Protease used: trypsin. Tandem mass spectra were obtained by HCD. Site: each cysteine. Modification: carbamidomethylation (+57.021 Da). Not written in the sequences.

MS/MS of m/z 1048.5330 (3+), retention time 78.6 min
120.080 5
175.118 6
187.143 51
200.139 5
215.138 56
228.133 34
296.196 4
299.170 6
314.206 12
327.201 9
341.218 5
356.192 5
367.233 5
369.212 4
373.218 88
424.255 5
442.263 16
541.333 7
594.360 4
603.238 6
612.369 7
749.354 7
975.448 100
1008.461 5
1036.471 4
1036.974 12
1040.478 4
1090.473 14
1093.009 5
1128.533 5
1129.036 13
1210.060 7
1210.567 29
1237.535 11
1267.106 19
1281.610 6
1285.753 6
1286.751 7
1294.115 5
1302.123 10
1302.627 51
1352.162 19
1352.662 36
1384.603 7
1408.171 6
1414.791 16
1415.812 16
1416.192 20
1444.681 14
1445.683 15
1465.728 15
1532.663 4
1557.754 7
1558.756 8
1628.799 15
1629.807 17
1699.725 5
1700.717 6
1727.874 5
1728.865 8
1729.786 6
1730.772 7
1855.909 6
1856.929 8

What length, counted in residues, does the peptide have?
27 residues long.

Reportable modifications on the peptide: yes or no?
None.

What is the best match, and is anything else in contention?
* TLVQVAIYALGREPTFFFDPENFDPTR	99%

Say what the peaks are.
120.08 = immonium F | 175.12 = y1 | 187.14 = a2 | 200.14 = VQ-CO internal | 215.14 = b2 | 228.13 = VQ internal | 296.20 = b3-H2O | 299.17 = QVA internal | 314.21 = b3 | 327.20 = VQV internal | 341.22 = LVQ internal | 356.19 = y3-NH3 | 373.22 = y3 | 424.26 = b4-H2O | 442.26 = b4 | 541.33 = b5 | 594.36 = b6-H2O | 603.24 = PENFD internal | 612.37 = b6 | 749.35 = y6 | 975.45 = y8 | 1036.47 = y17++ | 1090.47 = y9 | 1093.01 = y18++ | 1128.53 = y19++ | 1129.04 = y19++ iso1 | 1210.06 = y20++ | 1237.54 = y10 | 1285.75 = b12 | 1286.75 = b12 iso1 | 1302.12 = y22++ | 1384.60 = y11 | 1414.79 = b13 | 1729.79 = y14

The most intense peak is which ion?
The annotation at m/z 975.448 is y8, which stands for the last 8 residues (PENFDPTR), charge 1+.